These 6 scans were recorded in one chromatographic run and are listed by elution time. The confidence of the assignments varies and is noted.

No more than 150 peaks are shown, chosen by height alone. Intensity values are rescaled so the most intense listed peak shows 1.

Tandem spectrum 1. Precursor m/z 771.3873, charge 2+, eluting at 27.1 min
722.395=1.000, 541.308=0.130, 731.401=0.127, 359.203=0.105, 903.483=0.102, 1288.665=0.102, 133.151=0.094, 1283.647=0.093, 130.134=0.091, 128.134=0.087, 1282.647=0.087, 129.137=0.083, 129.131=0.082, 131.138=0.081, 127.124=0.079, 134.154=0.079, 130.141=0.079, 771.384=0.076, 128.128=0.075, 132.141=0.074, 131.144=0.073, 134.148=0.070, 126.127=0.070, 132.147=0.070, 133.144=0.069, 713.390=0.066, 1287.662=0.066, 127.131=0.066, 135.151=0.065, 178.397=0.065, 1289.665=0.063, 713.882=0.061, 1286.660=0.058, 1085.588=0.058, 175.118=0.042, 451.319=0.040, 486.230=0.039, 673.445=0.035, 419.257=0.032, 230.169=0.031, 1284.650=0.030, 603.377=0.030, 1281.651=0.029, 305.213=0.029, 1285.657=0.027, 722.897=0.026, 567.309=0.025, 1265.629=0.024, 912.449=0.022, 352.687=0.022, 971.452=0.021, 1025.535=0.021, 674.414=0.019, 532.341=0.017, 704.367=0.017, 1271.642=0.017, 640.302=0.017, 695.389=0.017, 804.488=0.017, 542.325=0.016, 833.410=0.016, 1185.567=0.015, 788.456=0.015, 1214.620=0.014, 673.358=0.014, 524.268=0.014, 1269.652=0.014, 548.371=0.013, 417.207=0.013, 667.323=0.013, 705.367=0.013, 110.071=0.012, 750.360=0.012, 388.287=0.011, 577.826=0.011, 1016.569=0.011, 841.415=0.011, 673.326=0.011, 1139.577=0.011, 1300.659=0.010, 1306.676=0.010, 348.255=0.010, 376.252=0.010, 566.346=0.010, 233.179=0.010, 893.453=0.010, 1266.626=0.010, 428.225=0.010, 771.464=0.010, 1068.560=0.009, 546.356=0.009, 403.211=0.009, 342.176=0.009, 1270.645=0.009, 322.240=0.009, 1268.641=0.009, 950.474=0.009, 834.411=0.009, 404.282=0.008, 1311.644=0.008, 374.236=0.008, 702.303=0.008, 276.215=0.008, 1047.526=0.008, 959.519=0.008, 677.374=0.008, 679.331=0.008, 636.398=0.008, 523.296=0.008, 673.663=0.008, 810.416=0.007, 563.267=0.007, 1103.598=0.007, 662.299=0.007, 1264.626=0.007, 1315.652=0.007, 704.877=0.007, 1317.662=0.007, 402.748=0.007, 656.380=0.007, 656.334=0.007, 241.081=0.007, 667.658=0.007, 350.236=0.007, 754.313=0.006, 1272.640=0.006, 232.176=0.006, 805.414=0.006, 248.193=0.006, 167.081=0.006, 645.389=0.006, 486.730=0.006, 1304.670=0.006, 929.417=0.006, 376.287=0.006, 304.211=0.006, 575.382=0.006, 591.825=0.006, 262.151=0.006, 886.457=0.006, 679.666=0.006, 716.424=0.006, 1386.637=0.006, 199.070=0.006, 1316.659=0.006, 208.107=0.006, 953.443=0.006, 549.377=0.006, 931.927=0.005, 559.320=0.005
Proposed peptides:
  (tmtpro)-NLAANDLS(ph)PSR - 99%
Molecular formula: C55[13C]7H106N17[15N]2O24P
Bonds covered: 10 of 10
From protein: 5-cytosine rRNA methyltransferase NSUN4 (NSUN4, Q96CB9)
Neutral mass: 1540.760 Da
Residues whose order the peaks leave open: none
Identified fragments: 175.12 y1, 262.15 y2, 359.20 y3, 754.31 y6, 419.26 b1, 532.34 b2, 603.38 b3, 674.41 b4, 788.46 b5, 903.48 b6, 1016.57 b7, 342.18 y3-17, 428.23 y4-98, 541.31 y5-98, 656.33 y6-98, 841.42 y8-98, 912.45 y9-98, 1025.54 y10-98, 886.46 b6-17, 1085.59 b8-98, 575.38 a3, 722.40 p-98^2, 771.38 p^2, 305.21 whole tag, 126.13 reporter ion, 127.12 reporter ion, 127.13 reporter ion, 128.13 reporter ion, 128.13 reporter ion, 129.13 reporter ion, 129.14 reporter ion, 130.13 reporter ion, 130.14 reporter ion, 131.14 reporter ion, 131.14 reporter ion, 132.14 reporter ion, 132.15 reporter ion, 133.14 reporter ion, 133.15 reporter ion, 134.15 reporter ion, 134.15 reporter ion, 135.15 reporter ion, 722.90 p-98^2 iso1

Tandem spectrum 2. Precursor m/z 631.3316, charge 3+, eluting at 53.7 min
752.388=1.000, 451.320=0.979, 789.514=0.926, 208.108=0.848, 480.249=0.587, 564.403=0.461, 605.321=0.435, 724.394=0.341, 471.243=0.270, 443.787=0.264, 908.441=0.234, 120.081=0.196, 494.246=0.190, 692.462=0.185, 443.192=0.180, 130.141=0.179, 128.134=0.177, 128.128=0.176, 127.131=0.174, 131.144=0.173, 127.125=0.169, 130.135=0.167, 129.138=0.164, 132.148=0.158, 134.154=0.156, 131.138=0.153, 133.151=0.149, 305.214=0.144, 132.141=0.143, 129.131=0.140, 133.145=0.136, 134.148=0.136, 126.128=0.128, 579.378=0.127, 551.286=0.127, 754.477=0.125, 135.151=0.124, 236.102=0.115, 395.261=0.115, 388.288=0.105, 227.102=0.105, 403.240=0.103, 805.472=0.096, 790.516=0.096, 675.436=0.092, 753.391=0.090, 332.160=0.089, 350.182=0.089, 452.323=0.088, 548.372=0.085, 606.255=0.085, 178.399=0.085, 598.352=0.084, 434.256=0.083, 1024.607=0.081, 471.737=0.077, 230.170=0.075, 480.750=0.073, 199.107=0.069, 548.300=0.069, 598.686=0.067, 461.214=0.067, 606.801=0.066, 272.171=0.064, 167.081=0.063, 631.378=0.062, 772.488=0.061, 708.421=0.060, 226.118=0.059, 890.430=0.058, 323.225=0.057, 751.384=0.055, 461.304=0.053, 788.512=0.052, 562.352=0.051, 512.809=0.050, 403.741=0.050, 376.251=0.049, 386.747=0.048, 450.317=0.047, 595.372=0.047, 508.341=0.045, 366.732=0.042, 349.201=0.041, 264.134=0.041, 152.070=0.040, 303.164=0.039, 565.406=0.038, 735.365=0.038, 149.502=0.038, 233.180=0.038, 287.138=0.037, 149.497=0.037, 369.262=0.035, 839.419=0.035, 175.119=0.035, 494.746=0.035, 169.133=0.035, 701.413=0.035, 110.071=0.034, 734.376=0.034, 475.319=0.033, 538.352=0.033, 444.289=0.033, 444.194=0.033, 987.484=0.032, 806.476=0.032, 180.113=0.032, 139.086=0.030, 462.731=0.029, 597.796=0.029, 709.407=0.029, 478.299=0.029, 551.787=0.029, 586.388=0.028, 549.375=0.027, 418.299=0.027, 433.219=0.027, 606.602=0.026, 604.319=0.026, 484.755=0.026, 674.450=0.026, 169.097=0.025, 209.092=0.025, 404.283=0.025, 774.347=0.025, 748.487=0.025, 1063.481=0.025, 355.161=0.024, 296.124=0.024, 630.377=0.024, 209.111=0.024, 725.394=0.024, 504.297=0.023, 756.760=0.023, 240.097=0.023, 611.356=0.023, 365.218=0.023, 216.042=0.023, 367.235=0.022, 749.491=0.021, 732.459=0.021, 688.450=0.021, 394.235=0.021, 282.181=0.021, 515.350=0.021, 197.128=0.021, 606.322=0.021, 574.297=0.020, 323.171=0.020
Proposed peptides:
  (tmtpro)-ENGFSS(ph)PPQIK(tmtpro) - 99%
Molecular formula: C69[13C]14H133N16[15N]4O27P
Bonds covered: 10 of 10
From protein: DNA topoisomerase 1 (TOP1, P11387)
Neutral mass: 1890.973 Da
Residues whose order the peaks leave open: none
Identified fragments: 451.32 y1, 564.40 y2, 692.46 y3, 789.51 y4, 395.26 y4^2, 443.79 y5^2, 434.26 b1, 548.30 b2, 605.32 b3, 752.39 b4, 839.42 b5, 674.45 y3-18, 675.44 y3-17, 772.49 y4-17, 386.75 y4-17^2, 478.30 y6-98^2, 734.38 b4-18, 735.37 b4-17, 908.44 b6-98, 724.39 a4, 226.12 internal PQ, 323.17 internal PPQ, 120.08 imm. F, 305.21 whole tag, 126.13 reporter ion, 127.13 reporter ion, 127.13 reporter ion, 128.13 reporter ion, 128.13 reporter ion, 129.13 reporter ion, 129.14 reporter ion, 130.14 reporter ion, 130.14 reporter ion, 131.14 reporter ion, 131.14 reporter ion, 132.14 reporter ion, 132.15 reporter ion, 133.15 reporter ion, 133.15 reporter ion, 134.15 reporter ion, 134.15 reporter ion, 135.15 reporter ion, 444.29 y5^2 iso1, 452.32 y1 iso1, 565.41 y2 iso1, 606.32 b3 iso1, 725.39 a4 iso1, 753.39 b4 iso1, 790.52 y4 iso1

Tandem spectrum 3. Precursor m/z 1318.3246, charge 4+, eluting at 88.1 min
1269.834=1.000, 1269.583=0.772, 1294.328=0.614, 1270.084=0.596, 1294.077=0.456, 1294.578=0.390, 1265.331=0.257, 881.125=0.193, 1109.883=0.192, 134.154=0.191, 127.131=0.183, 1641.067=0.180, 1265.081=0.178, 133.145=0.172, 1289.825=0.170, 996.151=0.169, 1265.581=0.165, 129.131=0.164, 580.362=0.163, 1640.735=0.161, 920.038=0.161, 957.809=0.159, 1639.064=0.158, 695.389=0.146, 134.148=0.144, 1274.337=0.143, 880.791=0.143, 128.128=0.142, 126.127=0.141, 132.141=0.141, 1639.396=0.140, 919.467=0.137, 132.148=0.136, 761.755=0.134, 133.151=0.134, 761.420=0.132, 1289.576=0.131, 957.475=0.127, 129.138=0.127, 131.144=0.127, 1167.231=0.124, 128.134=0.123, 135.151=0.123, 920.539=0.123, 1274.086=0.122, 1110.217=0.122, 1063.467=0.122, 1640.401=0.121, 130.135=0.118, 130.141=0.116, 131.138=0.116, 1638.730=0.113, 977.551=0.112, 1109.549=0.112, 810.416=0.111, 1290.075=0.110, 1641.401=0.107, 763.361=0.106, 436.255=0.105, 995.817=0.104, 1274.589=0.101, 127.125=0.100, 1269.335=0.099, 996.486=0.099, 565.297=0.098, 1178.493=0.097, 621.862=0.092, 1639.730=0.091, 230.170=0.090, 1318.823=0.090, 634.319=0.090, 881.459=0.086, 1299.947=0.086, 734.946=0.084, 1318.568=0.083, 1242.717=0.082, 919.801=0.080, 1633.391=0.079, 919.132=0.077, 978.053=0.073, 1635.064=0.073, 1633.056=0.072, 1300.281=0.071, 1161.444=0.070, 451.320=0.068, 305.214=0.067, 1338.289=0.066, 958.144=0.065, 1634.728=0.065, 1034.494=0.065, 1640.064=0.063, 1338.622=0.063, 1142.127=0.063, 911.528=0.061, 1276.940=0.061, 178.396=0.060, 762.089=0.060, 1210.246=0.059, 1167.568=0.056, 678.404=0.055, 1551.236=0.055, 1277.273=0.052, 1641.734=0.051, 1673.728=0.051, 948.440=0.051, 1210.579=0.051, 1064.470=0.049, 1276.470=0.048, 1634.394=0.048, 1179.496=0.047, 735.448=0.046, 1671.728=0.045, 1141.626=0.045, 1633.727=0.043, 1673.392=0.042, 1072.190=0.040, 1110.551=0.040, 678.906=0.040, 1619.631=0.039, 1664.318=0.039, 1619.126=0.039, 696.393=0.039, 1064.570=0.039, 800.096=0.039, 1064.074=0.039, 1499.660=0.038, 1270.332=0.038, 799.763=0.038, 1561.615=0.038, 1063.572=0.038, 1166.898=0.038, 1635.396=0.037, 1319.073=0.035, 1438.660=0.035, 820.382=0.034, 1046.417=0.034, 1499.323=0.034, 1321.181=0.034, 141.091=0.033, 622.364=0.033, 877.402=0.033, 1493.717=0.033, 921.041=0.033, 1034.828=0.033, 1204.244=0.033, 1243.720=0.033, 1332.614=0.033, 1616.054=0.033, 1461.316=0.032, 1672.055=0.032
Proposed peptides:
  (tmtpro)-MES(ph)EGGADDS(ph)AEEGDLLDDDDNEDRGDDQLELIK(tmtpro)DDEK(tmtpro) - 99%
Molecular formula: C189[13C]21H334N48[15N]6O96P2S
Bonds covered: 23 of 37
From protein: Heterogeneous nuclear ribonucleoproteins C1/C2 (HNRNPC, P07910)
Neutral mass: 5269.269 Da
Residues whose order the peaks leave open: S3-A7, S10-E13, G14-D15, L16-D18, N22-E23, G26-D27, Q29-E31
Identified fragments: 451.32 y1, 580.36 y2, 695.39 y3, 810.42 y4, 1242.72 y5, 621.86 y5^2, 678.40 y6^2, 734.95 y7^2, 920.04 y10^2, 977.55 y11^2, 1063.57 y13^2, 1141.63 y14^2, 761.42 y14^3, 799.76 y15^3, 880.79 y17^3, 919.13 y18^3, 957.48 y19^3, 995.82 y20^3, 1109.55 y23^3, 1166.90 y25^3, 436.26 b1, 565.30 b2, 1046.42 b7, 1161.44 b8, 1276.47 b9, 911.53 y10-17^2, 634.32 b3-98, 763.36 b4-98, 820.38 b5-98, 877.40 b6-98, 948.44 b7-98, 1063.47 b8-98, 1178.49 b9-98, 305.21 whole tag, 126.13 reporter ion, 127.13 reporter ion, 127.13 reporter ion, 128.13 reporter ion, 128.13 reporter ion, 129.13 reporter ion, 129.14 reporter ion, 130.14 reporter ion, 130.14 reporter ion, 131.14 reporter ion, 131.14 reporter ion, 132.14 reporter ion, 132.15 reporter ion, 133.15 reporter ion, 133.15 reporter ion, 134.15 reporter ion, 134.15 reporter ion, 135.15 reporter ion, 622.36 y5^2 iso1, 678.91 y6^2 iso1, 696.39 y3 iso1, 735.45 y7^2 iso1, 761.76 y14^3 iso1, 762.09 y14^3 iso2, 800.10 y15^3 iso1, 881.13 y17^3 iso1, 881.46 y17^3 iso2, 919.47 y18^3 iso1, 919.80 y18^3 iso2, 920.54 y10^2 iso1, 921.04 y10^2 iso2, 957.81 y19^3 iso1, 958.14 y19^3 iso2, 978.05 y11^2 iso1, 996.15 y20^3 iso1, 996.49 y20^3 iso2, 1064.07 y13^2 iso1, 1064.47 b8-98 iso1, 1064.57 y13^2 iso2, 1109.88 y23^3 iso1, 1110.22 y23^3 iso2, 1110.55 y23^3 iso3, 1142.13 y14^2 iso1, 1167.23 y25^3 iso1, 1167.57 y25^3 iso2, 1179.50 b9-98 iso1, 1243.72 y5 iso1

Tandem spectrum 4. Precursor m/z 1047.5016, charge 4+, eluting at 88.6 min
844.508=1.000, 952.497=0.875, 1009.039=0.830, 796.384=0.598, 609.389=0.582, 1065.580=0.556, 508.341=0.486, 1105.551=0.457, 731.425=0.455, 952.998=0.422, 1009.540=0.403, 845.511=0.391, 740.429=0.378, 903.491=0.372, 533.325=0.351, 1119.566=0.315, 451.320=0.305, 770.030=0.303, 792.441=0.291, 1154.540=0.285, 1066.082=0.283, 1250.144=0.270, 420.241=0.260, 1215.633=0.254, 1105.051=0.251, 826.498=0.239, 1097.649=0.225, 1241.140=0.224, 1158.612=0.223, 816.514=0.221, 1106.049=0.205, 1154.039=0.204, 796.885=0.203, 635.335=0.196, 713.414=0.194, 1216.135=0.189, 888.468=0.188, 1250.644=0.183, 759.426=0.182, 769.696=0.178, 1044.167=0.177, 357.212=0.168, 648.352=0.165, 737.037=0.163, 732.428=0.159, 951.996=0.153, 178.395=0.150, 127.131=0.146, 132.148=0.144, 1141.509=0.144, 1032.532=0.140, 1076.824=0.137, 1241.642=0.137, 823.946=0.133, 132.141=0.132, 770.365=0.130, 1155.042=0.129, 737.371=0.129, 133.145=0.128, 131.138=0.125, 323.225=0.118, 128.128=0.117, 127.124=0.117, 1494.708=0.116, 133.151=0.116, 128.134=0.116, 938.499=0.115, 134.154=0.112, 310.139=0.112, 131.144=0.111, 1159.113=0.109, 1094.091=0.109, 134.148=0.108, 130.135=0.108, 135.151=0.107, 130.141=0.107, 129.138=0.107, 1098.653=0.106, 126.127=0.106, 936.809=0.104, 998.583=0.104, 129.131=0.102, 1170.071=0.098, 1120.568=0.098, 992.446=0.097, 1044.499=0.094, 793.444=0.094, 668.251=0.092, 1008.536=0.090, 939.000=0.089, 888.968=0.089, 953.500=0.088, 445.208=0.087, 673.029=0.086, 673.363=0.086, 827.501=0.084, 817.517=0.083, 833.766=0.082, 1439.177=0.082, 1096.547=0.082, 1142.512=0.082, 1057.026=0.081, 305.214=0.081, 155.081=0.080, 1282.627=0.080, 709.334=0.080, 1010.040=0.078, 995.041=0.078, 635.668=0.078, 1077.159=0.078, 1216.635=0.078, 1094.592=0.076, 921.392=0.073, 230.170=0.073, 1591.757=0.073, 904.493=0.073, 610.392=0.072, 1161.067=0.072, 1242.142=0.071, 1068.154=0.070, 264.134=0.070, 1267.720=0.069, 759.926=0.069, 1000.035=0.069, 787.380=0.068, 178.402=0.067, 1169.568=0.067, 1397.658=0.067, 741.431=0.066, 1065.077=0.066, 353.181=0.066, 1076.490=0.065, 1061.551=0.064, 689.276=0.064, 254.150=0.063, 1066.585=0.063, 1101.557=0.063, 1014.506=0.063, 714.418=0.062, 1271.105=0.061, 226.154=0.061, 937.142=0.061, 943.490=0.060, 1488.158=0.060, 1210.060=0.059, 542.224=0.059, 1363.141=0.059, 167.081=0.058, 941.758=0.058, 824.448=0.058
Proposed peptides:
  (tmtpro)-DLPTIPGVTS(ph)PSSDEPPMEASQSHLRNS(ph)PEDK(tmtpro) - 25%
  (tmtpro)-DLPTIPGVTS(ph)PSSDEPPMEASQS(ph)HLRNSPEDK(tmtpro) - 20%
  (tmtpro)-DLPTIPGVTS(ph)PSSDEPPMEAS(ph)QSHLRNSPEDK(tmtpro) - 15%
Positional isomers that this scan does not fully resolve.
Neutral mass: 4185.977 Da
Identified fragments, assuming the first: 451.32 y1, 792.44 y4, 1154.04 y17^2, 769.70 y17^3, 420.24 b1, 533.33 b2, 731.43 b4, 844.51 b5, 998.58 b7, 1097.65 b8, 1105.05 y17-98^2, 1169.57 y18-98^2, 713.41 b4-18, 826.50 b5-18, 1267.72 b10-98, 816.51 a5, 254.15 internal PGV, 305.21 whole tag, 126.13 reporter ion, 127.12 reporter ion, 127.13 reporter ion, 128.13 reporter ion, 128.13 reporter ion, 129.13 reporter ion, 129.14 reporter ion, 130.14 reporter ion, 130.14 reporter ion, 131.14 reporter ion, 131.14 reporter ion, 132.14 reporter ion, 132.15 reporter ion, 133.15 reporter ion, 133.15 reporter ion, 134.15 reporter ion, 134.15 reporter ion, 135.15 reporter ion, 714.42 b4-18 iso1, 732.43 b4 iso1, 770.03 y17^3 iso1, 770.37 y17^3 iso2, 793.44 y4 iso1, 817.52 a5 iso1, 827.50 b5-18 iso1, 845.51 b5 iso1, 1098.65 b8 iso1, 1105.55 y17-98^2 iso1, 1106.05 y17-98^2 iso2, 1154.54 y17^2 iso1, 1155.04 y17^2 iso2, 1170.07 y18-98^2 iso1

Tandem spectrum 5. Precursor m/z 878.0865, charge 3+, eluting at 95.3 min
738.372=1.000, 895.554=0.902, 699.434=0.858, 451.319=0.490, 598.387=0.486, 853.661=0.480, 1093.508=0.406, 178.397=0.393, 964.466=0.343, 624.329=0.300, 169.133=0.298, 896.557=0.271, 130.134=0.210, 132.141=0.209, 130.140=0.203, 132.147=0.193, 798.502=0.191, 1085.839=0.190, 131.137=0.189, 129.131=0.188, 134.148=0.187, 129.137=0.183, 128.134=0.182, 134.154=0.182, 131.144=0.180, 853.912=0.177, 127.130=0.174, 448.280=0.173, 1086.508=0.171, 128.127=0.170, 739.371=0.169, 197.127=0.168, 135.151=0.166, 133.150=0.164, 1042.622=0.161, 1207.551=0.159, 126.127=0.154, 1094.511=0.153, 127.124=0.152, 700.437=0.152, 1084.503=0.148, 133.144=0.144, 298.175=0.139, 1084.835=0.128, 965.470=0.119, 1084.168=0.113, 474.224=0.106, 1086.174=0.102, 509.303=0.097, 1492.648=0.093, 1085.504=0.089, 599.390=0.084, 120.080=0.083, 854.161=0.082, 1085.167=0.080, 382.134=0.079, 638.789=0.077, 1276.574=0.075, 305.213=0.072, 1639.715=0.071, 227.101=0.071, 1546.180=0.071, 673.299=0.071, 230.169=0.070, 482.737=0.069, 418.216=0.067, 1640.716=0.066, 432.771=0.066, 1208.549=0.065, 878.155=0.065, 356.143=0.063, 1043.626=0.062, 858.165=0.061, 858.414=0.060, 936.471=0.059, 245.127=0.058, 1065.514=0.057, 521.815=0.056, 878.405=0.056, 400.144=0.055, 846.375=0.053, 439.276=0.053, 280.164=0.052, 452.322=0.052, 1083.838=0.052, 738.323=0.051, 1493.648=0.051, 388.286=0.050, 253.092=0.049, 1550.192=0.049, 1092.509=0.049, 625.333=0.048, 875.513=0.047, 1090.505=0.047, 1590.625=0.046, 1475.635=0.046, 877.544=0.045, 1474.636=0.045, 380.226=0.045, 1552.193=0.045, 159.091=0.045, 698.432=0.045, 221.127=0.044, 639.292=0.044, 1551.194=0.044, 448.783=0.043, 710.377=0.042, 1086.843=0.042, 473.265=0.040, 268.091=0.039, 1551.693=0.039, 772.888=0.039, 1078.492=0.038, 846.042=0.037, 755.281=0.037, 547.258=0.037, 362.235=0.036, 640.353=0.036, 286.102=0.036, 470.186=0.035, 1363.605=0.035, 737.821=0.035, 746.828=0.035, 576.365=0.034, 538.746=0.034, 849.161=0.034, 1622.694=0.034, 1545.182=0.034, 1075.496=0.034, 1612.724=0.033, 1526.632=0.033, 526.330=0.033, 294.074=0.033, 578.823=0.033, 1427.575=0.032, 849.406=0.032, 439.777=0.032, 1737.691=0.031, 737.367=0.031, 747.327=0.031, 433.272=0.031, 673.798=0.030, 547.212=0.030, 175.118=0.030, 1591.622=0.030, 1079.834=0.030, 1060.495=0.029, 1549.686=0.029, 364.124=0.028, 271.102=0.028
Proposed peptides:
  (tmtpro)-GFDNPEENS(ph)SEFPVTFK(tmtpro) - 90%
  (tmtpro)-GFDNPEENSS(ph)EFPVTFK(tmtpro) - 5%
Positional isomers that this scan does not fully resolve.
Molecular formula: C103[13C]14H173N22[15N]4O40P
Bonds covered: 13 of 16
From protein: MAX gene-associated protein (MGA, Q8IWI9)
Neutral mass: 2631.238 Da
Residues whose order the peaks leave open: P5-E6, S9-E11
Identified fragments, assuming the first: 451.32 y1, 598.39 y2, 699.43 y3, 798.50 y4, 895.55 y5, 448.28 y5^2, 1042.62 y6, 521.82 y6^2, 362.24 b1, 509.30 b2, 624.33 b3, 738.37 b4, 964.47 b6, 1093.51 b7, 1207.55 b8, 1590.63 b11, 1737.69 b12, 439.28 y5-18^2, 1075.50 b7-18, 1276.57 b9-98, 1363.61 b10-98, 1492.65 b11-98, 1639.72 b12-98, 710.38 a4, 936.47 a6, 1065.51 a7, 169.13 internal PV-28, 197.13 internal PV, 227.10 internal PE, 245.13 internal FP, 280.16 internal PVT-18, 298.18 internal PVT, 356.14 internal PEE, 470.19 internal NPEE, 120.08 imm. F, 305.21 whole tag, 126.13 reporter ion, 127.12 reporter ion, 127.13 reporter ion, 128.13 reporter ion, 128.13 reporter ion, 129.13 reporter ion, 129.14 reporter ion, 130.13 reporter ion, 130.14 reporter ion, 131.14 reporter ion, 131.14 reporter ion, 132.14 reporter ion, 132.15 reporter ion, 133.14 reporter ion, 133.15 reporter ion, 134.15 reporter ion, 134.15 reporter ion, 135.15 reporter ion, 439.78 y5-18^2 iso1, 448.78 y5^2 iso1, 452.32 y1 iso1, 599.39 y2 iso1, 625.33 b3 iso1, 700.44 y3 iso1, 739.37 b4 iso1, 896.56 y5 iso1, 965.47 b6 iso1, 1043.63 y6 iso1, 1094.51 b7 iso1, 1208.55 b8 iso1, 1493.65 b11-98 iso1, 1591.62 b11 iso1, 1640.72 b12-98 iso1

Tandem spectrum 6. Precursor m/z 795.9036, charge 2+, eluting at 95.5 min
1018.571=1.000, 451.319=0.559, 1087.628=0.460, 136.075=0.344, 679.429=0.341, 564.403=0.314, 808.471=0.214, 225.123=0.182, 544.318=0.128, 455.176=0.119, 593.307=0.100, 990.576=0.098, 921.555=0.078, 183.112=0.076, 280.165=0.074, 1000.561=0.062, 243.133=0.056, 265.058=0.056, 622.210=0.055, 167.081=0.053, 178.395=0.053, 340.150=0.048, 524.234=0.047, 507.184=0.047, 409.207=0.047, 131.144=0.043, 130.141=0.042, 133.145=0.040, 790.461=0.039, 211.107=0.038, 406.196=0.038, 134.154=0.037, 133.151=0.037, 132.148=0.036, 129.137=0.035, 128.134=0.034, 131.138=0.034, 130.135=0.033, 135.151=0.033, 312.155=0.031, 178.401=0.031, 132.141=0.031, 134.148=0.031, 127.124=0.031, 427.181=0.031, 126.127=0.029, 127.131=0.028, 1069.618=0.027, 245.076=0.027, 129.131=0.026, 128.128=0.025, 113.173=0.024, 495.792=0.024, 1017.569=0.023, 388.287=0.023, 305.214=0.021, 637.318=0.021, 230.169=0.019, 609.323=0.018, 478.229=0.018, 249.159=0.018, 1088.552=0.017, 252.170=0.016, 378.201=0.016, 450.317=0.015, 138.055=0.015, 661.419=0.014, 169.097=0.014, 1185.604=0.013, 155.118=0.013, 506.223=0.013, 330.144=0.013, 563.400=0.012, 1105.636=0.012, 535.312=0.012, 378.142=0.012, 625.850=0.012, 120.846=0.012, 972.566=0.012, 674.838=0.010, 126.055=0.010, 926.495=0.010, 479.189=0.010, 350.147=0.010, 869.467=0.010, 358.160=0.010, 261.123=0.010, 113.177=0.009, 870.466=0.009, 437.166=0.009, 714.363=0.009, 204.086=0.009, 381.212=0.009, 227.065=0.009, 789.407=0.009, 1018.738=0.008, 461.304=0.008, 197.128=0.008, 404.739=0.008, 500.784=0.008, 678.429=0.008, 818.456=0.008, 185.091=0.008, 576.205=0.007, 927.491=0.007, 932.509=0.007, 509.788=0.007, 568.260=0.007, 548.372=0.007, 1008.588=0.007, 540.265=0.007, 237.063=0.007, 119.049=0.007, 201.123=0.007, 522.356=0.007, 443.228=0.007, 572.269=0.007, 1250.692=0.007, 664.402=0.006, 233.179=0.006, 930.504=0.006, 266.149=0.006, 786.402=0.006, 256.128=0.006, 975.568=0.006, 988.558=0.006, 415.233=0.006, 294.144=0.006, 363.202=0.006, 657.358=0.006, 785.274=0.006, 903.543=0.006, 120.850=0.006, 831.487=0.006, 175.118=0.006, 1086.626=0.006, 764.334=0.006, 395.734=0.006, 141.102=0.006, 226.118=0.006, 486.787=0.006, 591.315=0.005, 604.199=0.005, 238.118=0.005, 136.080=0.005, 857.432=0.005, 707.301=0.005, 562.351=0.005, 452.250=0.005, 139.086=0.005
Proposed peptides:
  (ac)-SLYPS(ph)LEDLK(tmtpro) - 99%
Molecular formula: C63[13C]7H113N12[15N]2O25P
Bonds covered: 8 of 9
Neutral mass: 1589.793 Da
Residues whose order the peaks leave open: S1-L2
Identified fragments: 451.32 y1, 564.40 y2, 679.43 y3, 808.47 y4, 921.56 y5, 1088.55 y6, 1185.60 y7, 593.31 y7^2, 674.84 y8^2, 243.13 b2, 406.20 b3, 661.42 y3-18, 790.46 y4-18, 903.54 y5-18, 990.58 y6-98, 495.79 y6-98^2, 1087.63 y7-98, 544.32 y7-98^2, 1250.69 y8-98, 625.85 y8-98^2, 225.12 b2-18, 572.27 b5-98, 378.20 a3, 227.07 internal ED-18, 237.06 internal PS(ph)-28, 245.08 internal ED, 261.12 internal YP, 265.06 internal PS(ph), 340.15 internal LED-18, 358.16 internal LED, 378.14 internal PS(ph)L, 507.18 internal PS(ph)LE, 622.21 internal PS(ph)LED, 136.08 imm. Y, 305.21 whole tag, 126.13 reporter ion, 127.12 reporter ion, 127.13 reporter ion, 128.13 reporter ion, 128.13 reporter ion, 129.13 reporter ion, 129.14 reporter ion, 130.14 reporter ion, 130.14 reporter ion, 131.14 reporter ion, 131.14 reporter ion, 132.14 reporter ion, 132.15 reporter ion, 133.15 reporter ion, 133.15 reporter ion, 134.15 reporter ion, 134.15 reporter ion, 135.15 reporter ion

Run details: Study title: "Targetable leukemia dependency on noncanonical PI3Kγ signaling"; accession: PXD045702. Derived from Homo sapiens. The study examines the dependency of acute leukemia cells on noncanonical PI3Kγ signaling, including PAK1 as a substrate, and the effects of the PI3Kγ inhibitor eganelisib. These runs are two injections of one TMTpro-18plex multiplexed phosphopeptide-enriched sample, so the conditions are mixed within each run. Recorded for this sample: extract: phosphopeptide enrichment (Fe-NTA). Cleaved with trypsin. Mass spectrometer Orbitrap Fusion Lumos, fragmentation HCD.